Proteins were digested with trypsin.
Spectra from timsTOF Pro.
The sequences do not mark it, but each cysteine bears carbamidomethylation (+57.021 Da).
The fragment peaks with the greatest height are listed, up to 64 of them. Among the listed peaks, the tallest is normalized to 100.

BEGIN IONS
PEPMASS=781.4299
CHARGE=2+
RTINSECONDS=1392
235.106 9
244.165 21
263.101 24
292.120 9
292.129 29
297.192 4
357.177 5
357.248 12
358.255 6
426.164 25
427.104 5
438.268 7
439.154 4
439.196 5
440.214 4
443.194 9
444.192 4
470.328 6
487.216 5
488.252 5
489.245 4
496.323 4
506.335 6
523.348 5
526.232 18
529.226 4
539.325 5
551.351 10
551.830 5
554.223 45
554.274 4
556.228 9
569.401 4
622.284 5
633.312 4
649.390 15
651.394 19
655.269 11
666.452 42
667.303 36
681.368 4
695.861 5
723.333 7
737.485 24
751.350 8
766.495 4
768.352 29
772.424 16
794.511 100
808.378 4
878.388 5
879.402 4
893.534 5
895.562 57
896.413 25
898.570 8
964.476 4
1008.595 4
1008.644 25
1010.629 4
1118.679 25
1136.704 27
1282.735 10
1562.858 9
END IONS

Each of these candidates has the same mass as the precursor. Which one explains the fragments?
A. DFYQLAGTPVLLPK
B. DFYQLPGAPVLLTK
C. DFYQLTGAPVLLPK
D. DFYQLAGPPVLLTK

C

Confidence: 99%
Peak identities: {"235.11": "a2", "244.17": "y2", "263.10": "b2", "292.13": "internal-YQ", "357.25": "y3", "426.16": "b3", "439.20": "internal-FYQ", "470.33": "y4", "554.22": "b4", "569.40": "y5", "666.45": "y6", "667.30": "b5", "737.49": "y7", "768.35": "b6", "772.42": "precursor-H2O²⁺", "794.51": "y8", "895.56": "y9", "896.41": "b8", "1008.64": "y10", "1118.68": "y11-H2O", "1136.70": "y11", "1282.74": "y12-NH3"}